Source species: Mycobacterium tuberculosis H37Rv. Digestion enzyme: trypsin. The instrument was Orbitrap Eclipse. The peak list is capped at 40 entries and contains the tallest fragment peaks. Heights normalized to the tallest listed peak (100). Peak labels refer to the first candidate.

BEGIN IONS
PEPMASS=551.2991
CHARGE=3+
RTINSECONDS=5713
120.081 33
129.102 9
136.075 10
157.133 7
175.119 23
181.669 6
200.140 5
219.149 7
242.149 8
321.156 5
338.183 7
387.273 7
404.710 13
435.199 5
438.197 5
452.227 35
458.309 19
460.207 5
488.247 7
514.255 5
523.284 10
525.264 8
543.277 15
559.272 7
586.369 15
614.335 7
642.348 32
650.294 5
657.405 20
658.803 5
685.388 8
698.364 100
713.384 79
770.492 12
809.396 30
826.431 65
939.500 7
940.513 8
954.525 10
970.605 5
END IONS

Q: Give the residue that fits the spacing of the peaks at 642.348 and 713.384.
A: A residue mass of 71.037, that of alanine (A), matches the observed gap of 71.036.

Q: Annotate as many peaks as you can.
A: y1 +R (175.119) | y2 +Y (338.183) | y3 +N (452.227) | y5 +FV (698.364) | y6 +Q (826.431) | y7 +L (939.500) | b2 +KA (200.140) | b5 +DLD (543.277) | b6 +V (642.348) | b7 +A (713.384) | b9 +LQ (954.525) | y2-17 (321.156) | y3-17 (435.199) | y6-17 (809.396) | b5-18 (525.264) | a7 (685.388) | internal-LQ (242.149) | Imm-F (120.081) | Imm-Y (136.075)

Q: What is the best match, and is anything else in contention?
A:
1. KADLDVALQFVNYR [99%]

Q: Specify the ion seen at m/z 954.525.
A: m/z 954.525 corresponds to b9, i.e. the first 9 residues (KADLDVALQ), charge 1+.

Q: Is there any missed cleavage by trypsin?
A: Yes, 1: after K1.

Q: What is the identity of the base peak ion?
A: For m/z 698.364, the assignment is y5: the last 5 residues (FVNYR), charge 1+.

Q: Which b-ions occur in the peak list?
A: b2, b5, b6, b7 and b9.